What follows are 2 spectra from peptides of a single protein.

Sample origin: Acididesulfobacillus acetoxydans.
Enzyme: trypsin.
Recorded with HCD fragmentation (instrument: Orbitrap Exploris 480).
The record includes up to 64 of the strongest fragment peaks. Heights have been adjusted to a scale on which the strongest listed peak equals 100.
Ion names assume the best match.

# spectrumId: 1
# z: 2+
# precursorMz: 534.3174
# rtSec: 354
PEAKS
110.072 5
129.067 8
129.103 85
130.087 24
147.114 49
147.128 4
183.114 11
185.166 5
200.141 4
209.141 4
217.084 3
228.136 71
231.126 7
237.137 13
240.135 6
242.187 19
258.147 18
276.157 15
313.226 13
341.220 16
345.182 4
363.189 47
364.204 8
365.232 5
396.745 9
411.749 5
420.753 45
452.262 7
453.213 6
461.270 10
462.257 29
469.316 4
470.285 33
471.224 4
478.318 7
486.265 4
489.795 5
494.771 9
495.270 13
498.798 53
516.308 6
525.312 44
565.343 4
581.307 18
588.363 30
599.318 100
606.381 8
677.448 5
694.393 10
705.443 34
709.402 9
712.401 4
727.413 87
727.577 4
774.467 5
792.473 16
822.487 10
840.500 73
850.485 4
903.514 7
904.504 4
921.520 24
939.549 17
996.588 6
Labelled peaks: 110.072 (immonium H) | 129.067 (b2) | 129.103 (y1-H2O) | 130.087 (y1-NH3) | 147.114 (y1) | 200.141 (a3) | 209.141 (HV-CO internal) | 217.084 (SE internal) | 228.136 (b3) | 237.137 (HV internal) | 242.187 (LK internal) | 258.147 (y2-H2O) | 276.157 (y2) | 313.226 (a4) | 341.220 (b4) | 345.182 (y3-H2O) | 363.189 (y3) | 365.232 (KHV internal) | 396.745 (b8++) | 411.749 (y7-H2O++) | 420.753 (y7++) | 452.262 (b9-H2O++) | 453.213 (HVSE internal) | 462.257 (y4) | 469.316 (b5) | 470.285 (y8++) | 478.318 (VLKH internal) | 489.795 (y9-H2O++) | 498.798 (y9++) | 525.312 (p-H2O++) | 581.307 (y5-H2O) | 588.363 (b6-H2O) | 599.318 (y5) | 606.381 (b6) | 677.448 (a7) | 705.443 (b7) | 709.402 (y6-H2O) | 727.413 (y6) | 774.467 (b8-H2O) | 792.473 (b8) | 822.487 (y7-H2O) | 840.500 (y7) | 903.514 (b9-H2O) | 921.520 (b9) | 996.588 (y9)
Peptide matches:
#1 AGVLKHVSEK (confidence 99%)

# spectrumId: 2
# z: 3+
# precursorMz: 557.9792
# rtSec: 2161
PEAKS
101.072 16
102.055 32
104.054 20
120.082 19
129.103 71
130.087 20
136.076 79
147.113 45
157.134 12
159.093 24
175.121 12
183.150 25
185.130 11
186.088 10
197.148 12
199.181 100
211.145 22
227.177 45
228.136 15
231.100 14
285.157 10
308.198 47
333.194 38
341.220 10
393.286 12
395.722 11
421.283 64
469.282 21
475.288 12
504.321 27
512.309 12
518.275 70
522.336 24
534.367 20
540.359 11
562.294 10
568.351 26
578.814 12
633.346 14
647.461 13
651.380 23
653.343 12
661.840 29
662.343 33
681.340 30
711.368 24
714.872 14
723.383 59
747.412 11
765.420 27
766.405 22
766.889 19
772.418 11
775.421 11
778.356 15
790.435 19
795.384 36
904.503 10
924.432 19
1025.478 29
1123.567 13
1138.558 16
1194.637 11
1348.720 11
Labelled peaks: 101.072 (immonium Q) | 102.055 (immonium E) | 129.103 (y1-H2O) | 130.087 (y1-NH3) | 136.076 (immonium Y) | 147.113 (y1) | 159.093 (immonium W) | 183.150 (LP-CO internal) | 186.088 (GQ internal) | 199.181 (a2) | 211.145 (LP internal) | 227.177 (b2) | 231.100 (TE internal) | 308.198 (LPP internal) | 333.194 (y2) | 393.286 (a4) | 421.283 (b4) | 518.275 (y4) | 522.336 (PPIIT internal) | 534.367 (b5) | 647.461 (b6) | 651.380 (PPIITE internal) | 681.340 (y5) | 714.872 (y12-NH3++) | 723.383 (y12++) | 778.356 (y6-NH3) | 795.384 (y6) | 924.432 (y7) | 1025.478 (y8) | 1138.558 (y9) | 1194.637 (b11-NH3)
Peptide matches:
#1 LLPPIITENYGQWK (confidence 99%)

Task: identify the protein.
Sulfite reductase (NADPH) (DEACI_0669, A0A8S0X3E4).

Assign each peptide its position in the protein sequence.
LLPPIITENYGQWK (14-27), AGVLKHVSEK (34-43).

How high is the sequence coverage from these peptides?
Sequence coverage: 24/352 residues, 7%.